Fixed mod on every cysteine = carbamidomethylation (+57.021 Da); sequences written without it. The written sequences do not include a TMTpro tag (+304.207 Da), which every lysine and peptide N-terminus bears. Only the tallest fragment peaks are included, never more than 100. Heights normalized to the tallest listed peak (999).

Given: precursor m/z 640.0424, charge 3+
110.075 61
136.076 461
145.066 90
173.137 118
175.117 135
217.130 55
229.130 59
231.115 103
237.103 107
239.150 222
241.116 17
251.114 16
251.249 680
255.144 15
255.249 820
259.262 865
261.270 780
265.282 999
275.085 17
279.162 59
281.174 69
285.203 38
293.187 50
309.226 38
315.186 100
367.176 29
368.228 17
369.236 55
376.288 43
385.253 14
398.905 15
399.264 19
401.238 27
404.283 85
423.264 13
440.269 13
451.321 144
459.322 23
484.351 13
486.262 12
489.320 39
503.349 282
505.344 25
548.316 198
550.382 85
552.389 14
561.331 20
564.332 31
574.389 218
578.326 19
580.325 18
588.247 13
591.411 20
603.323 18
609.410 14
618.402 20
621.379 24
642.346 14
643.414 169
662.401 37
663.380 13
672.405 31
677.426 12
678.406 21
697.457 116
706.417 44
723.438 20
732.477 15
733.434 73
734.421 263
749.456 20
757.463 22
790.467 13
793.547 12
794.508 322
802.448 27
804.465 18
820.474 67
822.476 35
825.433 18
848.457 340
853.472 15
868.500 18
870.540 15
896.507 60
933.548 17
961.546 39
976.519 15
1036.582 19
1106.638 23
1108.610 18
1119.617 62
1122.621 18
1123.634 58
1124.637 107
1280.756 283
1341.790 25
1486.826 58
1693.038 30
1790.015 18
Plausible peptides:
- VVACNLYPFVK | secure
Modifications: only the fixed ones
Monoisotopic mass: 1917.1043 Da
Precursor mass error: +0.5 ppm
From protein: Bifunctional purine biosynthesis protein ATIC (Atic, G3I1V4)
Residues: 98-108
Protein's organism: Cricetulus griseus
Neutral mass: 1917.105 Da
Order taken from the database: none
Interpreted peaks: 136.076 is imm. Y; 376.288 is a(1); 404.283 is b(1); 451.321 is y(1); 503.349 is b(2); 550.382 is y(2); 574.389 is b(3); 697.457 is y(3); 734.421 is b(4); 794.508 is y(4); 848.457 is b(5); 933.548 is a(6); 961.546 is b(6)
Apparently also in the isolation window: SLLDYLPR, 2+, precursor 640.88. Ions: 175.117 is y(1); 385.253 is y(3); 548.316 is y(4); 896.507 is b(5); 1106.638 is b(7)

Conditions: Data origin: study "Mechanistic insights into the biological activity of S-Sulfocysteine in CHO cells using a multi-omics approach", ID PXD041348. The analysed material came from Cricetulus griseus. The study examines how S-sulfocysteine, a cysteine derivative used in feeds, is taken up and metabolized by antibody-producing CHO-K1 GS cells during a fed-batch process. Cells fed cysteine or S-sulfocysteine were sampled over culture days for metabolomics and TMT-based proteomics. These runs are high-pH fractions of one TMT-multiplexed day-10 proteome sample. Experimental condition: run type: fraction series; strain: CHO-K1 GS; material: cells; extract: tryptic peptides, high pH reversed-phase fraction; fraction: fraction 4. Cleavage enzyme: trypsin. Source instrument: timsTOF Pro.